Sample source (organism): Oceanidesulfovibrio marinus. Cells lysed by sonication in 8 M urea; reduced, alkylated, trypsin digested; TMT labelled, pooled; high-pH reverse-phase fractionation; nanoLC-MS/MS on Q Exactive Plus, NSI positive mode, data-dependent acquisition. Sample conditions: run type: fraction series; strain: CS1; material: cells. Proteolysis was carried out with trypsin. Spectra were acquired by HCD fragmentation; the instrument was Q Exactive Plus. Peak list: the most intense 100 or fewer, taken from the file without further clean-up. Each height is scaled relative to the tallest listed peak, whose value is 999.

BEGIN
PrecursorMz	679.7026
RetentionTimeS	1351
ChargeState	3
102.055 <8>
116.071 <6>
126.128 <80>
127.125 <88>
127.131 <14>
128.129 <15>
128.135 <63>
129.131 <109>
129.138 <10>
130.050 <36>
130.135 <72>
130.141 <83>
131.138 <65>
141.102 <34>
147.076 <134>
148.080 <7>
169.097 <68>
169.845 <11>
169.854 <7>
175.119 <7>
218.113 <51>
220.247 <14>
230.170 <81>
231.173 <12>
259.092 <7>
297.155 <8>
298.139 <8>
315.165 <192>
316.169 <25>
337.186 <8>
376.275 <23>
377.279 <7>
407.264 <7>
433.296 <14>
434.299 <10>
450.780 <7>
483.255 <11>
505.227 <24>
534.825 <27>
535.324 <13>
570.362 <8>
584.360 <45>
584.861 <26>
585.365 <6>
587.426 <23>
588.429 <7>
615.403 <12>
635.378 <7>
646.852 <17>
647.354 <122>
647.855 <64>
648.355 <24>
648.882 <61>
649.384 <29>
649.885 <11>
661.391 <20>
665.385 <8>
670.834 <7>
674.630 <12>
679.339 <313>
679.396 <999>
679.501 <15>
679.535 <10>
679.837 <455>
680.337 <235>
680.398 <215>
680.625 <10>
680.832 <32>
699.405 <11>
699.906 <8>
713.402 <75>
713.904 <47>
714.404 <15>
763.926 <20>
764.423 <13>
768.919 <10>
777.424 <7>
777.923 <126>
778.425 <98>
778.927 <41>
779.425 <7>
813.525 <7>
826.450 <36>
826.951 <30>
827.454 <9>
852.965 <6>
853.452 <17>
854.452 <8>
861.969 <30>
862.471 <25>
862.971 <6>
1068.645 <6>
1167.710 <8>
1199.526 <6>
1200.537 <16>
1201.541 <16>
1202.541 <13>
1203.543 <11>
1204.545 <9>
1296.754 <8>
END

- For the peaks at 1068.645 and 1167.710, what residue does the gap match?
  Taking the difference yields 99.065, in agreement with valine (V), residue mass 99.068.

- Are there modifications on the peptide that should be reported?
  Yes, this peptide carries a TMT 6/10/11-plex tag on the N-terminus and a TMT 6/10/11-plex tag on K1.

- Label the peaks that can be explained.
  147.076 y1; 218.113 y2; 315.165 y3; 483.255 y5; 587.426 b1; 813.525 b3; 407.264 b3++; 450.780 b4++; 1068.645 b6; 534.825 b6++; 1167.710 b7; 584.360 b7++; 1296.754 b8; 648.882 b8++; 713.402 b9++; 777.923 b10++; 826.450 b11++; 861.969 b12++; 297.155 y3-H2O; 298.139 y3-NH3; 768.919 b10-H2O++; 852.965 b12-H2O++; 853.452 b12-NH3++; 141.102 internal-PA-CO; 169.097 internal-PA; 259.092 internal-EE; 337.186 internal-PAPA; 102.055 immonium E; 230.170 tag ion; 126.128 tag reporter; 127.125 tag reporter; 127.131 tag reporter; 128.129 tag reporter; 128.135 tag reporter; 129.131 tag reporter; 129.138 tag reporter; 130.135 tag reporter; 130.141 tag reporter; 131.138 tag reporter; 148.080 y1 13C; 231.173 tag ion 13C; 316.169 y3 13C; 535.324 b6++ 13C; 584.861 b7++ 13C; 585.365 b7++ 13C2; 588.429 b1 13C; 649.384 b8++ 13C; 649.885 b8++ 13C2; 713.904 b9++ 13C; 714.404 b9++ 13C2; 778.425 b10++ 13C; 778.927 b10++ 13C2; 779.425 b10++ 13C3; 826.951 b11++ 13C; 827.454 b11++ 13C2; 862.471 b12++ 13C; 862.971 b12++ 13C2

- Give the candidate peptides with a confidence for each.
  1. (tmt)-K(tmt)PESPAVEEEPAPAQ | 99%

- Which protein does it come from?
  ATP-dependent zinc metalloprotease FtsH (hflB, A0ABX6NJG0), residues 630 to 644 (shared; other genes: 1).

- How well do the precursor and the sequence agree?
  The error is +1.4 ppm, given a calculated m/z of 679.7017.

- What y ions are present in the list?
  y1, y2, y3 and y5.

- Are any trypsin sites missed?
  Missed cleavages: none.